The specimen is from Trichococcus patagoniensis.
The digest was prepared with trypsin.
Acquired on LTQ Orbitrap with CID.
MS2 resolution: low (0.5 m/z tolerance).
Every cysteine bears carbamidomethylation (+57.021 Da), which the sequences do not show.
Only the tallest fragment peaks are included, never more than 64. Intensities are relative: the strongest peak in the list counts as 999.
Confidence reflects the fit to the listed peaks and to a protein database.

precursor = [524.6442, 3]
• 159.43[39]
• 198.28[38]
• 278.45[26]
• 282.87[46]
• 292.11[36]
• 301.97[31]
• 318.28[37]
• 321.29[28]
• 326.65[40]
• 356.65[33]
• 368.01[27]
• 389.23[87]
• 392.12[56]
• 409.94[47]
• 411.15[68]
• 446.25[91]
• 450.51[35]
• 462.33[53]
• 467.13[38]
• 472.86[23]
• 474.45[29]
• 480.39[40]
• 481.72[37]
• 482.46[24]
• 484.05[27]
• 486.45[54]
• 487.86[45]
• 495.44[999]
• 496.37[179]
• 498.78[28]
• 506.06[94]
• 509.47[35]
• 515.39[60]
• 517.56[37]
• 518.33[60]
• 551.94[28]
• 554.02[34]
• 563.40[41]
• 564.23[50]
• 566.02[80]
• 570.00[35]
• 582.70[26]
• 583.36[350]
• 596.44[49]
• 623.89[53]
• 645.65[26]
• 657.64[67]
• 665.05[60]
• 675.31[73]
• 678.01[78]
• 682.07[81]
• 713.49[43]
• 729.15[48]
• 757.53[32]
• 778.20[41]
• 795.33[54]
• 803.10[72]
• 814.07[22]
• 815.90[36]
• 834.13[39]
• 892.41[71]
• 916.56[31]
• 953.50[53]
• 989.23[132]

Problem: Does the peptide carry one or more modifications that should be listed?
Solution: Nope.

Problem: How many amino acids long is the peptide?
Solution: Peptide length = 14 residues.

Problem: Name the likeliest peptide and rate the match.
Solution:
* KKQVVPPLTEAFSK, probability 99%

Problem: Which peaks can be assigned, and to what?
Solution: y6 = 682.07, y7 = 795.33, y8 = 892.41, y9++ = 495.44, b5 = 583.36, b8++ = 446.25, y5-NH3 = 564.23, b7++ or y7-H2O++ = 389.23

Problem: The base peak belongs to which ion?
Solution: m/z 495.44 corresponds to y9++, i.e. the last 9 residues (PPLTEAFSK), charge 2+.

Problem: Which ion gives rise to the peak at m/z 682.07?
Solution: That's y6 at m/z 682.07, in other words the last 6 residues (TEAFSK), charge 1+.

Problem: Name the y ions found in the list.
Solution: y6, y7, y8 and y9.

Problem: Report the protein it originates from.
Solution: Probable manganese-dependent inorganic pyrophosphatase (ppaC, A0A2T5IKW1), residues 296 to 309.